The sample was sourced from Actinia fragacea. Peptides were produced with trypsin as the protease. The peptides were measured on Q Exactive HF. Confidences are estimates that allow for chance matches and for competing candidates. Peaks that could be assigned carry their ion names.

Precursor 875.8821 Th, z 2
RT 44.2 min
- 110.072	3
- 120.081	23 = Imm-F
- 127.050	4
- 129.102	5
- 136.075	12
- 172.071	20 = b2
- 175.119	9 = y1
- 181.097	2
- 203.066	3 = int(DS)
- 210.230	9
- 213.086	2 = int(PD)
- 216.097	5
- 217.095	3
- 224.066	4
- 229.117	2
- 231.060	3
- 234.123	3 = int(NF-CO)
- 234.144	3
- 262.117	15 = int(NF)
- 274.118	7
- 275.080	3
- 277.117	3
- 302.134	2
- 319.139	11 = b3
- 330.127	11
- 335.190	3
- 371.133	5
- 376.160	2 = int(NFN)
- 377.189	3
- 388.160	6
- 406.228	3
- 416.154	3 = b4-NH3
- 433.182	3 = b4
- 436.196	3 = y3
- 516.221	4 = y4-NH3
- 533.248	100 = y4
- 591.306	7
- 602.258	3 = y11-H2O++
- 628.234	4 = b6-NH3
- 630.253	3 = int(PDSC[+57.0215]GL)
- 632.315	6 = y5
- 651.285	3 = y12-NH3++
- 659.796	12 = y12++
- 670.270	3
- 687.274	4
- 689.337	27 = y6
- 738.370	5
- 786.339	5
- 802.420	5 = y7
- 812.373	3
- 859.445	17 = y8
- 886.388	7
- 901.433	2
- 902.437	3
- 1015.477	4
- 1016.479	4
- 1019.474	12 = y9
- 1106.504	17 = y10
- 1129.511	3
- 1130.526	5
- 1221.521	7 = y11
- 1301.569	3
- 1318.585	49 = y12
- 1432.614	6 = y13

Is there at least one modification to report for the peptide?
Affirmative: carbamidomethylation on C8 and carbamidomethylation on C15.

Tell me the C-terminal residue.
Residue: arginine (R).

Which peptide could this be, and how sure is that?
GNFNPDSC[+57.0215]GLGVPTC[+57.0215]R
Certainty: very strong

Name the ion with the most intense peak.
For m/z 533.248, the assignment is y4: the last 4 residues (PTCR), charge 1+.

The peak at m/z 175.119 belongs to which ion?
The ion observed at m/z 175.119 is y1. It represents the last residue (R), charge 1+.

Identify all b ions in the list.
b2, b3 and b4.

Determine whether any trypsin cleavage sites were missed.
No site was missed.